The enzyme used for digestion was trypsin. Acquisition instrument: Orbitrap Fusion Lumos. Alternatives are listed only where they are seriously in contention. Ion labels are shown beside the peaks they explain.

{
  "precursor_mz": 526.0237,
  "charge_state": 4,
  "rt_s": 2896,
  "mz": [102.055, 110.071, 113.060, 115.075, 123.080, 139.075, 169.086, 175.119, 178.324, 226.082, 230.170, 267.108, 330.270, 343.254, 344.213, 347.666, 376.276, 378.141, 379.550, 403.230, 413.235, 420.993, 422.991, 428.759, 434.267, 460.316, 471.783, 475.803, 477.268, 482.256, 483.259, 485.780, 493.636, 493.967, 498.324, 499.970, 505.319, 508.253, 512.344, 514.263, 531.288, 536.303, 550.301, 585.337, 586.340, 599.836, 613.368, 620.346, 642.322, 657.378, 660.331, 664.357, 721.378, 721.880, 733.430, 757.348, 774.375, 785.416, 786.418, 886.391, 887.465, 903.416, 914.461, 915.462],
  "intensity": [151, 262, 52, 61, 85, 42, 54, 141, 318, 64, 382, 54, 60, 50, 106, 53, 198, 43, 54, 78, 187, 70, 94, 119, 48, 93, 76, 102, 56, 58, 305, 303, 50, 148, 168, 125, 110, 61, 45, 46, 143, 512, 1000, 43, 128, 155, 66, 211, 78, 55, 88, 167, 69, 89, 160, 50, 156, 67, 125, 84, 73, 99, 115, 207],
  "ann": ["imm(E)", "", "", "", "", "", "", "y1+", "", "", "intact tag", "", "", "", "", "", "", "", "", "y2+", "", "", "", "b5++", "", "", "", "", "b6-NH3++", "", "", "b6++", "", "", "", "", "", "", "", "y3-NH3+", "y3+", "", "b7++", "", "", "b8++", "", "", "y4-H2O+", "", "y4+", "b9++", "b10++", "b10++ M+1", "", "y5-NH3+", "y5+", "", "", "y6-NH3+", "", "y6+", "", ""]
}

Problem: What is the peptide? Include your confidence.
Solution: {"[+229.1629]-VRELENEVENEQK[+100.0160]R": "probable"}

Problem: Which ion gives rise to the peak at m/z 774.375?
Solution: m/z 774.375: y5+, the last 5 residues (NEQKR), charge 1+.

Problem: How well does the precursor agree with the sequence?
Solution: The theoretical value, m/z 526.0235, yields a relative error of +0.3 ppm.